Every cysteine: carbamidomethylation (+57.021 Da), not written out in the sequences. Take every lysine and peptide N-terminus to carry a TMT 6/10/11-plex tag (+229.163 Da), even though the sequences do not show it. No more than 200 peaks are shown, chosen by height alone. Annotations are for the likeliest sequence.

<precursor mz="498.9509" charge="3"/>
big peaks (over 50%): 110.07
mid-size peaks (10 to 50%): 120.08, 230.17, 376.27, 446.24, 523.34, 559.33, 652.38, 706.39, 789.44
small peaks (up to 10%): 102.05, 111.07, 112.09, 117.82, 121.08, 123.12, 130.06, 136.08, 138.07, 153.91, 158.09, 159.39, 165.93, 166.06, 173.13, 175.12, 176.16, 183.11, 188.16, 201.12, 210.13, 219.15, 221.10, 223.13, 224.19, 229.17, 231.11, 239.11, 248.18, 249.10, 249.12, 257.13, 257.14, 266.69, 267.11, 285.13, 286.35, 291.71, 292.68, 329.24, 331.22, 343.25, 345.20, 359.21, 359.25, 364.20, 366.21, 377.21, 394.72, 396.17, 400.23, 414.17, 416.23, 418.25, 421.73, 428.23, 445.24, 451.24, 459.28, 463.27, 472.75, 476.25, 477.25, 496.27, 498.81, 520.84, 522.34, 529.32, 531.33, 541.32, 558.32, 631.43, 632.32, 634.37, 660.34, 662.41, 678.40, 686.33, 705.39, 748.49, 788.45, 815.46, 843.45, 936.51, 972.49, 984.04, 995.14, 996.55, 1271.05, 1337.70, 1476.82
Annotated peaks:
| m/z | ion |
|---|---|
| 376.27 | y1 +K |
| 523.34 | y2 +F |
| 652.38 | y3 +E |
| 789.44 | y4 +H |
| 936.51 | y5 +F |
| 359.21 | b1 +E |
| 446.24 | b2 +S |
| 559.33 | b3 +I |
| 706.39 | b4 +F |
| 843.45 | b5 +H |
| 972.49 | b6 +E |
| 359.25 | y1-NH3 |
| 634.37 | y3-H2O |
| 428.23 | b2-H2O |
| 541.32 | b3-H2O |
| 331.22 | a1 |
| 418.25 | a2 |
| 531.33 | a3 |
| 678.40 | a4 |
| 815.46 | a5 |
| 173.13 | int(SI-CO) |
| 183.11 | int(SI-H2O) |
| 201.12 | int(SI) |
| 239.11 | int(HE-CO) |
| 249.10 | int(HE-H2O) |
| 257.14 | int(FH-CO) |
| 267.11 | int(HE) |
| 285.13 | int(FH) |
| 396.17 | int(FHE-H2O) |
| 414.17 | int(FHE) |
| 102.05 | imm(E) |
| 110.07 | imm(H) |
| 120.08 | imm(F) |
| 230.17 | whole tag |
| 111.07 | imm(H) iso1 |
| 121.08 | imm(F) iso1 |
First choice: ESIFHEFK
Probability: 0.99
Mods: only the fixed ones
Formula: C65[13C]8H109N13[15N]2O18
Theoretical neutral mass: 1493.8284 Da
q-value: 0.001
Protein match: Uncharacterized protein (NEMVEDRAFT_v1g237983, A7RG09)
Position in protein: 3-10
Species: Nematostella vectensis
Observed mass: 1493.831 Da
Order taken from the database: none

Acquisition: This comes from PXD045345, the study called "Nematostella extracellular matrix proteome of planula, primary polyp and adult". Species: Nematostella vectensis. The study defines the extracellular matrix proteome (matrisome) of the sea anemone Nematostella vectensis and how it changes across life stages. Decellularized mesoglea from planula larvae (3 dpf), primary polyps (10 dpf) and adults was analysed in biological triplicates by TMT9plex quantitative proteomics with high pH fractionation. Sample details: material: decellularized mesoglea (extracellular matrix). Peptides were produced with trypsin as the protease. Run on Q Exactive.